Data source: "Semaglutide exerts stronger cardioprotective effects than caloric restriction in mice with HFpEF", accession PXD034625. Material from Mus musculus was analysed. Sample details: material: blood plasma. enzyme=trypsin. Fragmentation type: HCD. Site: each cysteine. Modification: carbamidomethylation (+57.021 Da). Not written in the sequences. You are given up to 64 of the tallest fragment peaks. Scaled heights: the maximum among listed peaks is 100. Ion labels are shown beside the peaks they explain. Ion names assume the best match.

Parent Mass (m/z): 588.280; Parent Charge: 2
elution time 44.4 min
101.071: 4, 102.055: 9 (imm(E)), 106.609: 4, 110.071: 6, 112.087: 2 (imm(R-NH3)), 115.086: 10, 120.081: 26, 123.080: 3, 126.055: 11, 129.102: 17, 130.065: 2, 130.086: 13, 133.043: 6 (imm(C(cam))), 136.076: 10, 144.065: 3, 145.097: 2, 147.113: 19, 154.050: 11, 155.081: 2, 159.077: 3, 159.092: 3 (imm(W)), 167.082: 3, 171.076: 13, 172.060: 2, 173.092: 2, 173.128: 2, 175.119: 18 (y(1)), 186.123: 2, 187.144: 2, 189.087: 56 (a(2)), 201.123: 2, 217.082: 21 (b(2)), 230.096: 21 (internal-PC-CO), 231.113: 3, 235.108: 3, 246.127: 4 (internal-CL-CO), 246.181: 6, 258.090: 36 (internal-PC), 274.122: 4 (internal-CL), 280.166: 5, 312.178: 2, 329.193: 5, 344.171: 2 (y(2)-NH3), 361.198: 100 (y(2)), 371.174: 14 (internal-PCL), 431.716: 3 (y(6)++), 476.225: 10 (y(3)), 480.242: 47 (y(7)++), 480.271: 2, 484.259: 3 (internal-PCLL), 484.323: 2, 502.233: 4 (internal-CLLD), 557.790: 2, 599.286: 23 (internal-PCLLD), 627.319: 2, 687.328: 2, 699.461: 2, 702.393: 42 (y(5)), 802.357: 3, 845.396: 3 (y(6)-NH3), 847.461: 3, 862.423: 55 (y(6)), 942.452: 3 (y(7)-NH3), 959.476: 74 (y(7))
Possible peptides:
  SEPCLLDWR (0.98)
Monoisotopic mass: 1174.5441 Da; Matched intensity: 72%; From protein: Leukemia inhibitory factor receptor (Lifr, P42703); Position in protein: 662-670; Protein's organism: Mus musculus; Observed mass: 1174.545 Da